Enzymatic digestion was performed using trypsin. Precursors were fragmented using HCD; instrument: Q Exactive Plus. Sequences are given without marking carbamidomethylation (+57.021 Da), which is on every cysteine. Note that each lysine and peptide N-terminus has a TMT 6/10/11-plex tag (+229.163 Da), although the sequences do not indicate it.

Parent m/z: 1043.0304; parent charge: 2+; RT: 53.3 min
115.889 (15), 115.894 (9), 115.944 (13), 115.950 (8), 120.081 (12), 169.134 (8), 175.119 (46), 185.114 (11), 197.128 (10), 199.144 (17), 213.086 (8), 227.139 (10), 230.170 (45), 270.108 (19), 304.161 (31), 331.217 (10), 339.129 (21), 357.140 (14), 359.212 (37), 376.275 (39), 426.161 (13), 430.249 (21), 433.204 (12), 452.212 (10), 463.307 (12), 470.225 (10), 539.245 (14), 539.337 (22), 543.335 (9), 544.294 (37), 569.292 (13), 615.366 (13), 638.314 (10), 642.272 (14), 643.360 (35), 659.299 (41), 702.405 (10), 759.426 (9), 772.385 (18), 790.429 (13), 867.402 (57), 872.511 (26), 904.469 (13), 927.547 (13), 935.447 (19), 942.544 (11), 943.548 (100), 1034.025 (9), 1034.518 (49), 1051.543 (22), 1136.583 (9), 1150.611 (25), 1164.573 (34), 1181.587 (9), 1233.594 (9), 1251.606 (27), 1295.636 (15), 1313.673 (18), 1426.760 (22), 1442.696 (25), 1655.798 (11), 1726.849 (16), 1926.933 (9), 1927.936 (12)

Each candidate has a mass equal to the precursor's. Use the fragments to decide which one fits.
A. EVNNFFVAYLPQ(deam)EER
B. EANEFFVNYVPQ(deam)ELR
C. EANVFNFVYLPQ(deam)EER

Final answer: C, EANVFNFVYLPQ(deam)EER. A count of matched b and y ions gives 11 for A, 7 for B and 22 for C.

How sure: high
Fragment matches:
120.081: Imm-F
175.119: y1
230.170: cleaved tag
304.161: y2
331.217: a1
359.212: b1
430.249: b2
433.204: y3
544.294: b3
615.366: a4
642.272: y5-NH3
643.360: b4
659.299: y5
772.385: y6
790.429: b5
904.469: b6
935.447: y7
1034.025: prec-H2O^2+
1034.518: y8
1051.543: b7
1150.611: b8
1181.587: y9
1295.636: y10
1313.673: b9
1426.760: b10
1442.696: y11
1655.798: y13
1726.849: y14